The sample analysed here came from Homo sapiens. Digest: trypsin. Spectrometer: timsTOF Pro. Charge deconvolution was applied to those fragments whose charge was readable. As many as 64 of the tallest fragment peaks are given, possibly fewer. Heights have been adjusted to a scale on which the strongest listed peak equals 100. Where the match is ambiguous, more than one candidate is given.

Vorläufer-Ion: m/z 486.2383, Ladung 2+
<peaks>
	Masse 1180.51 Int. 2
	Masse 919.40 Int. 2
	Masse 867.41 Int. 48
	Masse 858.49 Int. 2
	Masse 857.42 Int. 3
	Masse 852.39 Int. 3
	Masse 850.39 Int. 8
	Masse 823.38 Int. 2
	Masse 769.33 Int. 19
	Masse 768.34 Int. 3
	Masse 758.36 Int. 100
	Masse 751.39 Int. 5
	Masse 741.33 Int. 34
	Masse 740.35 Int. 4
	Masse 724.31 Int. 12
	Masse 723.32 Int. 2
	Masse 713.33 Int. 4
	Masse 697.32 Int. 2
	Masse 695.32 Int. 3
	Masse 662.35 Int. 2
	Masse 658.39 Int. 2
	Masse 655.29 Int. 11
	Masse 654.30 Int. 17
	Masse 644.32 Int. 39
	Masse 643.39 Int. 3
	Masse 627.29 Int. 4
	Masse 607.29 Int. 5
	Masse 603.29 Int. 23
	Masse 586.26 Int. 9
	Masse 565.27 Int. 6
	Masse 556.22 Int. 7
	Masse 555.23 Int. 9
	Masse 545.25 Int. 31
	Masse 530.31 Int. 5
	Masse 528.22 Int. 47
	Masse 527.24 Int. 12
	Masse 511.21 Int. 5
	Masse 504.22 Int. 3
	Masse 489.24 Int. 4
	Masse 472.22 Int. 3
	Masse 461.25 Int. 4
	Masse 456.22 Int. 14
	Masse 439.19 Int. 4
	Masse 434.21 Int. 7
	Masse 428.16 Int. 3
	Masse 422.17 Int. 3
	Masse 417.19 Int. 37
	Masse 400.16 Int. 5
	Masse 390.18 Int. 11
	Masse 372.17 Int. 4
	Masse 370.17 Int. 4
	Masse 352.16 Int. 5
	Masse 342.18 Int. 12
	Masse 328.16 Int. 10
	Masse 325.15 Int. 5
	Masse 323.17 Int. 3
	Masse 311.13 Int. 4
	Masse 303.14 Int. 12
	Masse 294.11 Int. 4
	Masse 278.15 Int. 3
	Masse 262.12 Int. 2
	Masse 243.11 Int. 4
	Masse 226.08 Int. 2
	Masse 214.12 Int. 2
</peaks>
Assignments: y2 = 303.14, y3 = 417.19, y4 = 545.25, y5 = 644.32, y6 = 758.36, y7 = 857.42, b2 = 214.12, b3 = 328.16, y3-NH3 = 400.16, y4-H2O = 527.24, y4-NH3 = 528.22, y5-NH3 = 627.29, y6-NH3 = 741.33, b3-NH3 = 311.13, internal QN = 243.11, internal NF = 262.12, internal NVQ = 342.18, internal QNF = 390.18, internal NVQN = 456.22, internal VQNF = 489.24
Best hit: NVNVQNFH
Assignment confidence: 99%
Mods: none; Theoretical neutral mass: 970.4621 Da; Precursor mass error: -0.0 ppm; Share of listed intensity explained: 58%; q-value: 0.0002; Measured neutral mass: 970.462 Da; Specificity: one end was not made by the enzyme; Order not fixed by the main ion series: F7-H8